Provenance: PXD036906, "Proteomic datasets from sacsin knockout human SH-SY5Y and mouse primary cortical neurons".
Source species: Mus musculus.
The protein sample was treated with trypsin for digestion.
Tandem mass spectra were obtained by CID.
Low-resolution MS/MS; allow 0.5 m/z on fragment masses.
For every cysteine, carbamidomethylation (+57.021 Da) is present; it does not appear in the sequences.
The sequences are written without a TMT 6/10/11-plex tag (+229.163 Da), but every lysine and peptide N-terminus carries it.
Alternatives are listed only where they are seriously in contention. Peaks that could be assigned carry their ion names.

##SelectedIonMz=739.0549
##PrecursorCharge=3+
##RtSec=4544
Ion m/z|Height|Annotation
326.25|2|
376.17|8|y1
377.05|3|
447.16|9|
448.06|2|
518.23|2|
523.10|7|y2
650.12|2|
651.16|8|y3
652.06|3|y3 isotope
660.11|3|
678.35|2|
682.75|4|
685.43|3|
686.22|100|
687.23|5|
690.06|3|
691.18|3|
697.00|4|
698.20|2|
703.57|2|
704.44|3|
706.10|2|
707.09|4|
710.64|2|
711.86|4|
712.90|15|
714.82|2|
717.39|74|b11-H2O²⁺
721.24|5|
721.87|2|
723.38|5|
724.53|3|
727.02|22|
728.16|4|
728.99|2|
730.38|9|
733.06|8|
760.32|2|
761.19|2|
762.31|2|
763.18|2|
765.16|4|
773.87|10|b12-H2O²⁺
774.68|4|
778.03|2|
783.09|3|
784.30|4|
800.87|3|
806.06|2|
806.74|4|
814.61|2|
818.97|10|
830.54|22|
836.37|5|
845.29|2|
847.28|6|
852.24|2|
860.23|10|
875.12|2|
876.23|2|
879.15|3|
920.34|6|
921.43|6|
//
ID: IFTVAQMDDNSIQM[Oxidation]K 90%
Modifications: oxidation on M14 | Precursor mass error: -0.1 ppm | Intensity explained: 23% | Cleavages seen: 3 of 14 | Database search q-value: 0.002 | Precursor neutral mass: 2214.143 Da